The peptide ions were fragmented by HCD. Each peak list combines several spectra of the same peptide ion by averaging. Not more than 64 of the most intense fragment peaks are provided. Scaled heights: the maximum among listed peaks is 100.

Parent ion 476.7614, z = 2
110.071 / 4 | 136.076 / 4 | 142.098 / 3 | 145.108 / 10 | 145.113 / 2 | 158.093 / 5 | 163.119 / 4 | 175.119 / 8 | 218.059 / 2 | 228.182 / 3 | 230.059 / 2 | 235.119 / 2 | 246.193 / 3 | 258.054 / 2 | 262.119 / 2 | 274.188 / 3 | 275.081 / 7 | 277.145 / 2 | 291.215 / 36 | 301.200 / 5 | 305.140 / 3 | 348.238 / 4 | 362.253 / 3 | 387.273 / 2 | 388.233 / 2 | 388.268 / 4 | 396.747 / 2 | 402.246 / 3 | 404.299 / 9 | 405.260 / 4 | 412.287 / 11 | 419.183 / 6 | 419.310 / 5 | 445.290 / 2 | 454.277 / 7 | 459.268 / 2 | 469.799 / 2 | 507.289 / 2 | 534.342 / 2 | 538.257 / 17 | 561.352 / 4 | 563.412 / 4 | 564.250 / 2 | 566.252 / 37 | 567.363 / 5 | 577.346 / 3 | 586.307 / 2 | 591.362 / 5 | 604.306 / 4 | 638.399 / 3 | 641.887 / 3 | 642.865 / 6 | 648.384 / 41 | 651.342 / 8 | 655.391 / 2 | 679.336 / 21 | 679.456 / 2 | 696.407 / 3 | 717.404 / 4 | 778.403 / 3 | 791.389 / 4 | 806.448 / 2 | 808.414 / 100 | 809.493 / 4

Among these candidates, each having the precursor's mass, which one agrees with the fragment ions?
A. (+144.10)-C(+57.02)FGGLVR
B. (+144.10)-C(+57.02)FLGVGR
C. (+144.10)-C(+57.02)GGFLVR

C, (+144.10)-C(+57.02)GGFLVR.

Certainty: 0.99
Peak identities: 175.12 -> y1+; 274.19 -> y2+; 387.27 -> y3+; 534.34 -> y4+; 591.36 -> y5+; 648.38 -> y6+; 305.14 -> b1+; 419.18 -> b3+; 566.25 -> b4+; 679.34 -> b5+; 778.40 -> b6+; 158.09 -> y1-NH3+; 277.15 -> a1+; 538.26 -> a4+; 651.34 -> a5+; 262.12 -> internal GGF; 145.11 -> cleaved tag